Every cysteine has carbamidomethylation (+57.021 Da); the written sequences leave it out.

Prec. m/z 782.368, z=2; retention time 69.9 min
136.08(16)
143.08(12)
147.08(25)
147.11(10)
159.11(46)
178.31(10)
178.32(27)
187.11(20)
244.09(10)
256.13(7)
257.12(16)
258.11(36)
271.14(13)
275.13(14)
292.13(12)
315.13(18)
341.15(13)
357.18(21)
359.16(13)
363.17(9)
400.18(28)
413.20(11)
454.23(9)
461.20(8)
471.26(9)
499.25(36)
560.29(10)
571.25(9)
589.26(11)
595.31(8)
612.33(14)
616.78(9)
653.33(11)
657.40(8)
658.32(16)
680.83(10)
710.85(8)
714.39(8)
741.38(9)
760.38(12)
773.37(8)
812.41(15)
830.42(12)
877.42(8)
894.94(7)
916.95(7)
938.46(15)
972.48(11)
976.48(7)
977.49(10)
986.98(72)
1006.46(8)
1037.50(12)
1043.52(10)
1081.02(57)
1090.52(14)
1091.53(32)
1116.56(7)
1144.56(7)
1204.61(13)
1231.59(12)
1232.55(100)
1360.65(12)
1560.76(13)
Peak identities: y_1 +Q at 147.08, y_2 +Q at 275.13, y_4 +AD at 461.20, y_5 +Q at 589.26, b_2 +AA at 143.08, b_3 +Q at 271.14, b_4 +E at 400.18, b_5 +V at 499.25, b_6 +I at 612.33, b_7 +E at 741.38, b_8 +A at 812.41, y_2-18 at 257.12, y_2-17 at 258.11, y_5-18 at 571.25, b_6-17 at 595.31, a_5 at 471.26, QAD internal at 315.13, QEV internal at 357.18, AYQ internal at 363.17, immonium Y at 136.08
Suggested sequence: AAQEVIEAYQADQQ
Est. probability: 0.99
Not ruled out: none in contention
Modified residues: none; Calculated monoisotopic mass: 1562.7213 Da; Share of listed intensity explained: 31%; Cleavages seen: 11 of 13; Neutral mass: 1562.721 Da

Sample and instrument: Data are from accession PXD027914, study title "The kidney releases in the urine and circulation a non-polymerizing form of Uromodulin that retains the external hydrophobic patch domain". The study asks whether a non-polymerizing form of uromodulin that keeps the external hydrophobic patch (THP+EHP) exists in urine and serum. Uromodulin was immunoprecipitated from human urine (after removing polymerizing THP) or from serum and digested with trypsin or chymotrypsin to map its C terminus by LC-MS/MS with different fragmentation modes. Conditions of this sample: organism: Homo sapiens; method: Orbitrap Fusion Lumos, trypsin digest, EThcD. Peptides were produced with trypsin as the protease. Fragmentation used: HCD.